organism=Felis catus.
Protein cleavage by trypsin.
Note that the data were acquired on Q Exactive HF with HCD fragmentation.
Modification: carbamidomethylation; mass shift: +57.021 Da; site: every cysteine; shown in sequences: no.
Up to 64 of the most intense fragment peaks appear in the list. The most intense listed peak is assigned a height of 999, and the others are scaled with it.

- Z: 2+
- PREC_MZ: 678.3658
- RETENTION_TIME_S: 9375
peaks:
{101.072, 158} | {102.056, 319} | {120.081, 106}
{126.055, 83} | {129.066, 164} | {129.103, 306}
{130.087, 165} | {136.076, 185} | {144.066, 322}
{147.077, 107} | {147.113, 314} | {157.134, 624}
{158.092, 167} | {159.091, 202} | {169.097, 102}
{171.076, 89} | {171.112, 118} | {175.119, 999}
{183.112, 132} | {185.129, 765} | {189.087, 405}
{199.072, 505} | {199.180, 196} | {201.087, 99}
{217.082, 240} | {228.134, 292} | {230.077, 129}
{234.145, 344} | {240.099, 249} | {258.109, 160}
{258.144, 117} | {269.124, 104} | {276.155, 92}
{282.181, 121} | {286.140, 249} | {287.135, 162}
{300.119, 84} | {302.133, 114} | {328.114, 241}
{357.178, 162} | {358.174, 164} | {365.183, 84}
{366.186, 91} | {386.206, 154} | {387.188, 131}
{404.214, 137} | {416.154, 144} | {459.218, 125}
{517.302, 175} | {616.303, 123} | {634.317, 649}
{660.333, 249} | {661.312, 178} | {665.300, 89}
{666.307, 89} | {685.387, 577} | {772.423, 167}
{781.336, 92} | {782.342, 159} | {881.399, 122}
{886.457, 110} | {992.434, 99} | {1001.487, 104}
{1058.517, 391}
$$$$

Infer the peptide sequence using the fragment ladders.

For the precursor at m/z 678.3658 in charge state 2+, the neutral mass is 1354.717 Da.

Stepping through the y ions from the C-terminus, beginning from water plus a proton (19.018):
y1 147.113: +128.095 = K
y2 276.155: +129.042 = E
y3 404.214: +128.059 = Q
y4 517.302: +113.088 = L/I
y6 685.387: +168.085 = possibly A + P (order not shown)
y7 772.423: +87.036 = S
y8 886.457: +114.034 = N
y9 1001.487: +115.030 = D
y10 1058.517: +57.030 = G
Interval from the last y ion to the full peptide (MH+): 297.21 = a gap of unknown composition

That gives [297.21]GDNS[168.085]LQEK; these steps do not settle the rest. L stands for leucine or isoleucine, which have the same mass.

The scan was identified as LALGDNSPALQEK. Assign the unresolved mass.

Gap 297.21 -> LAL (297.205)
Gap 168.085 -> PA (168.090)
Whole peptide: calculated 1354.709 Da, measured 1354.717.

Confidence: very strong
Assignments: immonium Q 101.07, immonium E 102.06, y1-H2O 129.10, y1-NH3 130.09, y1 147.11, a2 157.13, b2 185.13, y2-H2O 258.14, y2 276.16, int(PAL) 282.18, int(LGD) 286.14, int(ALGD) 357.18, y3-H2O 386.21, y3-NH3 387.19, y3 404.21, y4 517.30, y6 685.39, y7 772.42, y8 886.46, y9 1001.49, y10 1058.52